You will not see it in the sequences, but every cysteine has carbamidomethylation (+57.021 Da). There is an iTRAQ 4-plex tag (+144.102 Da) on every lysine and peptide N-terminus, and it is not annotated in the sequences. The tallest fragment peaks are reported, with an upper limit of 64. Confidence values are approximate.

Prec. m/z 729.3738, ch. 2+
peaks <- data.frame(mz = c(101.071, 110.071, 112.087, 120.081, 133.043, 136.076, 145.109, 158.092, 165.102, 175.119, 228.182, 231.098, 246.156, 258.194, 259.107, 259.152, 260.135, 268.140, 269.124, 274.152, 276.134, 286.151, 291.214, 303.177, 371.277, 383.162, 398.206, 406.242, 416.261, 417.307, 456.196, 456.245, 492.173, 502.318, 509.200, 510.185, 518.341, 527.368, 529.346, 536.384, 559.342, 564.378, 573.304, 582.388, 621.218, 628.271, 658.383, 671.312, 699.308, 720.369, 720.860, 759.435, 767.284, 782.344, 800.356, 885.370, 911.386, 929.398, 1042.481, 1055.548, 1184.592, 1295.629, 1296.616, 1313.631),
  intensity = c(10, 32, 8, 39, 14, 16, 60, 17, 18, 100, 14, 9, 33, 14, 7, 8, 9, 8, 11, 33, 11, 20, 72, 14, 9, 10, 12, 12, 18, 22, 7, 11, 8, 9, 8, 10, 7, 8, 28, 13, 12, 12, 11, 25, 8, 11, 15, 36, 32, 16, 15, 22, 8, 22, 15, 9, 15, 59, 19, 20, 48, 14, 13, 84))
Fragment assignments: {"y1": 175.119, "y2": 303.177, "y3": 416.261, "y4": 529.346, "y5": 658.383, "y6": 759.435, "y9": 1055.548, "y10": 1184.592, "b1": 274.152, "b4": 628.271, "b5": 699.308, "b6": 800.356, "b7": 929.398, "b8": 1042.481, "y1-NH3": 158.092, "y2-NH3": 286.151, "b6-H2O": 782.344, "b7-H2O": 911.386, "a1": 246.156, "a5": 671.312, "precursor-H2O++": 720.369, "precursor-NH3++": 720.860, "TE internal": 231.098, "Imm-Q": 101.071, "Imm-R-NH3": 112.087, "whole tag": 145.109}
Peptide candidates:
#1 EED[-18.0106]QATEILQR, probability 85%
Error: +3.5 ppm
Explained intensity: 53%
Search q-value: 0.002
Source protein: Solute carrier family 2, facilitated glucose transporter member 3 (Slc2a3, P32037)
Species: Mus musculus
Precursor neutral mass: 1456.733 Da
Order not shown by the fragments: D3-Q4

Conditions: Biological source: Mus musculus. Experimental condition: material: sperm; itraq mix: Cmtm4 knockout and wild type. For digestion, trypsin was used. Instrument: Q Exactive.